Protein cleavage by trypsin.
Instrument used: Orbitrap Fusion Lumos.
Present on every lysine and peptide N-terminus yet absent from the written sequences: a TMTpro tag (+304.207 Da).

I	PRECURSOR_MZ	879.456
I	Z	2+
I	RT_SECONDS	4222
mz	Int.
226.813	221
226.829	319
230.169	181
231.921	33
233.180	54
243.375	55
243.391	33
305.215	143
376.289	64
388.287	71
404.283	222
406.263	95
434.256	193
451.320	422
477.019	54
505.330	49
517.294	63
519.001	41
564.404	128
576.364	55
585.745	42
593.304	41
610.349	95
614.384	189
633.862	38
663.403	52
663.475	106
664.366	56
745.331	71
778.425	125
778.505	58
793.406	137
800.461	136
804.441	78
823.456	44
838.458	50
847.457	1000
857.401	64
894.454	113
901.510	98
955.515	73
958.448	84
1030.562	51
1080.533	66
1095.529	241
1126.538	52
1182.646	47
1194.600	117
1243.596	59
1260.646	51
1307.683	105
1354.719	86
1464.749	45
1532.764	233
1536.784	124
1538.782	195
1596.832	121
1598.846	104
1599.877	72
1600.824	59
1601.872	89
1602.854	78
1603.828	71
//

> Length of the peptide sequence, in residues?
It has 8 residues.

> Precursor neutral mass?
Computed: 1756.897 Da. Method: (m/z − 1.00728) × 2.

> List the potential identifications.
{"EM(ox)FETWYK": "high"}

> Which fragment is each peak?
| m/z | ion |
|---|---|
| 451.32 | y1 |
| 614.38 | y2 |
| 800.46 | y3 |
| 901.51 | y4 |
| 1030.56 | y5 |
| 434.26 | b1 |
| 857.40 | b4 |
| 958.45 | b5 |
| 517.29 | b2-CH4SO |
| 664.37 | b3-CH4SO |
| 793.41 | b4-CH4SO |
| 894.45 | b5-CH4SO |
| 1080.53 | b6-CH4SO |
| 1243.60 | b7-CH4SO |
| 406.26 | a1 |
| 847.46 | prec-CH4SO 2+ |
| 305.22 | whole tag |
Likely interfering peptide: VTASDAMDVIK [z=2] - b2 505.33, y2 564.40, b3 576.36, b4 663.40, y3 663.48, b5 778.43, b8 1095.53, b9 1194.60, b10 1307.68, y10 1354.72